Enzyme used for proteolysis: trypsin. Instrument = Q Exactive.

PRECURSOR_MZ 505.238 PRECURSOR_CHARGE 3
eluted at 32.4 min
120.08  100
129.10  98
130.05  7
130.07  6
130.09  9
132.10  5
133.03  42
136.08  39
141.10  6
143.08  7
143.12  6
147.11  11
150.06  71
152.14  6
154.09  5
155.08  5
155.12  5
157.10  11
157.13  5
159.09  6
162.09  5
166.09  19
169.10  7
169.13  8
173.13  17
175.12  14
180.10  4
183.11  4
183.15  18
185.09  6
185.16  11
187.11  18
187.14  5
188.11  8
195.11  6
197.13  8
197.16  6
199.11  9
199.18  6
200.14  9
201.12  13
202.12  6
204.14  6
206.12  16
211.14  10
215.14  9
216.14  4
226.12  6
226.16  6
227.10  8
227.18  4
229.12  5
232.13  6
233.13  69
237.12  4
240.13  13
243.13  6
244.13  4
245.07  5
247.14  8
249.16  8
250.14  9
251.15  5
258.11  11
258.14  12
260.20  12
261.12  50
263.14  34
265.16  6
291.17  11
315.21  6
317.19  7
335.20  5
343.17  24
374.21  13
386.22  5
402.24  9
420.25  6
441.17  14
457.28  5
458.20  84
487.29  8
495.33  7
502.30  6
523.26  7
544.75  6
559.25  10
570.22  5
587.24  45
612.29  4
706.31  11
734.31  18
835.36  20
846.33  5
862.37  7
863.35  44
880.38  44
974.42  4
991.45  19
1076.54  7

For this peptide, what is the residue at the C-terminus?
Methionine (M)

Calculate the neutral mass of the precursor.
It is 1512.692 Da, since (m/z − 1.00728) × 3 gives that value.

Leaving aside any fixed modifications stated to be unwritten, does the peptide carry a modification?
None to report.

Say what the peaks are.
y1 = 150.06 | y2 = 263.14 | y4 = 523.26 | b3 = 343.17 | b4 = 458.20 | b5 = 587.24 | b6 = 734.31 | b7 = 863.35 | b8 = 991.45 | b9^2 = 544.75 | b4-NH3 = 441.17 | b5-NH3 = 570.22 | b7-NH3 = 846.33 | b8-NH3 = 974.42 | a5 = 559.25 | a6 = 706.31 | a7 = 835.36 | int(PYL) = 374.21 | int(KPYL) = 502.30 | immonium F = 120.08 | immonium Y = 136.08

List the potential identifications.
RADDEFEKPYLM [0.99]

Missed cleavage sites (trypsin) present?
Count: 1. Location: after R1.